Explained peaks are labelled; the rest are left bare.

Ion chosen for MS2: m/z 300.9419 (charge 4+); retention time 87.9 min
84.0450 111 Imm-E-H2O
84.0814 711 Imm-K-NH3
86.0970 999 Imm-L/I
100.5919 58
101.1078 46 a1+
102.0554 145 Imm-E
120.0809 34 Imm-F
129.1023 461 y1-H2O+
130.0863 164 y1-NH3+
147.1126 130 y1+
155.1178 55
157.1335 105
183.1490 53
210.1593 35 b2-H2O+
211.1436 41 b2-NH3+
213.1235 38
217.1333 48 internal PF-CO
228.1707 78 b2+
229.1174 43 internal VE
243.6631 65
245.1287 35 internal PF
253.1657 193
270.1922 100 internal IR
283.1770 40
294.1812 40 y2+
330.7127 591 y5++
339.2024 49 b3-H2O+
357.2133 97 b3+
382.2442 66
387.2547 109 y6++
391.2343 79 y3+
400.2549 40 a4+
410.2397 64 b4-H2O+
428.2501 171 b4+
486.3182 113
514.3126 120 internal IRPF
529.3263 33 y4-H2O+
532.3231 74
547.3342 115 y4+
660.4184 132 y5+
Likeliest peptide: KVEAIIRPFK [secure]
PTMs: none
Formula: C57H97N15O13
Mass error: -0.4 ppm
Cleavages seen: 8 of 9
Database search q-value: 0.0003
Order not fixed by the main ion series: K1-V2

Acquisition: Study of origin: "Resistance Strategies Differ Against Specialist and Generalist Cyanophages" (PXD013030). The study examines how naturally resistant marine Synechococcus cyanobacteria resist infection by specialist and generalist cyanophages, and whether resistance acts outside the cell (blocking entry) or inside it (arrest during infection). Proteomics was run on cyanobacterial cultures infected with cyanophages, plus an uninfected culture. Recorded for this sample: organism: Synechococcus; treatment: cyanophage infection. Digestion protease: trypsin. Precursors were fragmented using HCD; instrument: Q Exactive.